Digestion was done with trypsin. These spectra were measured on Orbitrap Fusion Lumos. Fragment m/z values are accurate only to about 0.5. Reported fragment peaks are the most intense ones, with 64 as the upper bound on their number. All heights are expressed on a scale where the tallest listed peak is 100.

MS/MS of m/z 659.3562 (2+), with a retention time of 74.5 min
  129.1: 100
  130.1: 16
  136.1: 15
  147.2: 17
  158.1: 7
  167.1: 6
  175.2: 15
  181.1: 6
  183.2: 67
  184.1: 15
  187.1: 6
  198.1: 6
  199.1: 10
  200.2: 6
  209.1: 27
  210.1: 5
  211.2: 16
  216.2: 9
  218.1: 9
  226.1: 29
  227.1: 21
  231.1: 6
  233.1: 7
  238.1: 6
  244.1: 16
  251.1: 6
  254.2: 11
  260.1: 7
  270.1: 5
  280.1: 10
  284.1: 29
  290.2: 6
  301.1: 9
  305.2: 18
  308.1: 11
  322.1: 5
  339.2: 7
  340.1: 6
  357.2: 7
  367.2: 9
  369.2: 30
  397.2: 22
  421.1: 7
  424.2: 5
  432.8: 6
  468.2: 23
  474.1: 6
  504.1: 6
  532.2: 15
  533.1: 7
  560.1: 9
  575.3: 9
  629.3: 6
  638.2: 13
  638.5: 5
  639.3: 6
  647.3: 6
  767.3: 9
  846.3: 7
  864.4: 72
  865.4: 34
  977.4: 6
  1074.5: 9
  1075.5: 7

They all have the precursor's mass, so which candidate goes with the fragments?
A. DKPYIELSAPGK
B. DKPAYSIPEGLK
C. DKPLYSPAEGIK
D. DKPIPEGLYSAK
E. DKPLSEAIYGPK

Answer: D

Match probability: 99%
Assignments: 129.1 is y1-H2O, 136.1 is Imm-Y, 147.2 is y1, 216.2 is a2, 218.1 is y2, 226.1 is b2-H2O, 244.1 is b2, 305.2 is y3, 369.2 is b7(2+), 432.8 is y8(2+), 468.2 is y4, 638.2 is y6, 767.3 is y7, 846.3 is y8-H2O, 864.4 is y8, 865.4 is y8 isotope, 977.4 is y9, 1074.5 is y10, 1075.5 is y10 isotope